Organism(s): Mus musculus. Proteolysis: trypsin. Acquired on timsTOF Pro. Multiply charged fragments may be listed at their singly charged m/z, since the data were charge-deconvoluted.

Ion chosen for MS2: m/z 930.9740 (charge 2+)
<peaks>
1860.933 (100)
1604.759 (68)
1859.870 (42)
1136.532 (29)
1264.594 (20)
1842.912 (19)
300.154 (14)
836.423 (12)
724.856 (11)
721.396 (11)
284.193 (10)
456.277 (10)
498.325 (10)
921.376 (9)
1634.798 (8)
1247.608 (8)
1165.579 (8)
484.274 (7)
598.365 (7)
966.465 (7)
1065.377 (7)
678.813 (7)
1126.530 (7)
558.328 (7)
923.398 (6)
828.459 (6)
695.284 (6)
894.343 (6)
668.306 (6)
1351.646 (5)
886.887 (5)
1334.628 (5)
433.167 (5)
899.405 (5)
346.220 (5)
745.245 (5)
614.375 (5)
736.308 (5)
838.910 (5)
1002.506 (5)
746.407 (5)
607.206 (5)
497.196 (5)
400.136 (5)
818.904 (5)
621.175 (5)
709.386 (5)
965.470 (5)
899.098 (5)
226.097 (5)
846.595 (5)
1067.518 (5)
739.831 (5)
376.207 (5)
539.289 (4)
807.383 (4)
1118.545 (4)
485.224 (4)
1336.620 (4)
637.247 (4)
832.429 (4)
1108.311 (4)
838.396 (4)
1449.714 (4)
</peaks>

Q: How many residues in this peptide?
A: 18 residues.

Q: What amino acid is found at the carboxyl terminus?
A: Arginine, i.e. R.

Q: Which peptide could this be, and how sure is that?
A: {"LLGEIAQGNEN[Deamidated]YAGIAAR": "98%"}

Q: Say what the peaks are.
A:
b3	284.19
y6	558.33
y13^2+	668.31
y7	721.40
y14^2+	724.86
y8	836.42
y9	965.47
y11-18	1118.55
y11	1136.53
y12	1264.59
y16	1634.80
precursor	1860.93

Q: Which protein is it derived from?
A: Talin-1 (Tln1, P26039), residues 1105 to 1122.

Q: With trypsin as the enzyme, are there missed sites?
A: Zero.

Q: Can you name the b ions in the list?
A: b3.